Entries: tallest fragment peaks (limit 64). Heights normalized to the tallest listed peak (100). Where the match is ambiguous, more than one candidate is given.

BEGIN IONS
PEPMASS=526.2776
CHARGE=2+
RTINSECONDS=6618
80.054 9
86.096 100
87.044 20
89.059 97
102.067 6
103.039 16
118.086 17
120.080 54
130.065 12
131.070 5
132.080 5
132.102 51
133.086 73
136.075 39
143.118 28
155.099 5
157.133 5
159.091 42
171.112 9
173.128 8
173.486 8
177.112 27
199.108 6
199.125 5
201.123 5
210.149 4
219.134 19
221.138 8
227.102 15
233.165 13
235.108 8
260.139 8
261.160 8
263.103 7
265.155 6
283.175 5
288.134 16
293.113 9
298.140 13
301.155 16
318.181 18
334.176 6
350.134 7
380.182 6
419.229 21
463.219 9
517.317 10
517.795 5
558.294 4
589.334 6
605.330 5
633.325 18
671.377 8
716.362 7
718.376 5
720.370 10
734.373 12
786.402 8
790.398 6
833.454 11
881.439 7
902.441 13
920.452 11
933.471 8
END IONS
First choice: GLYEGLTWL
Posterior probability: 0.99
Mods: none | Elemental formula: C51H74N10O14 | Monoisotopic mass: 1050.5386 Da | Intensity explained: 40% | Backbone bonds with an ion: 6 of 8 | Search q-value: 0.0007 | Protein: ADP-ribosylation factor 6 (ARF6, P62330) | Taxon: Homo sapiens | Order taken from the database: G1-L2, G5-L6
What each peak is:
ion	m/z
imm(L/I)	86.10
y1	132.10
imm(W)	159.09
imm(Y)	136.08
a2	143.12
y3	419.23
y2	318.18
b6	633.33
b8-H2O	902.44
b7	734.37
b8	920.45
b2	171.11
b4	463.22
b7-H2O	716.36
int. YEG	350.13
y7	881.44
y5	589.33
b3	334.18
a6	605.33
y6	718.38

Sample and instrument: The sample was obtained from Homo sapiens. These are peptides measured without any protease digest. The mass spectrometer used was Orbitrap Fusion, with HCD as the fragmentation method.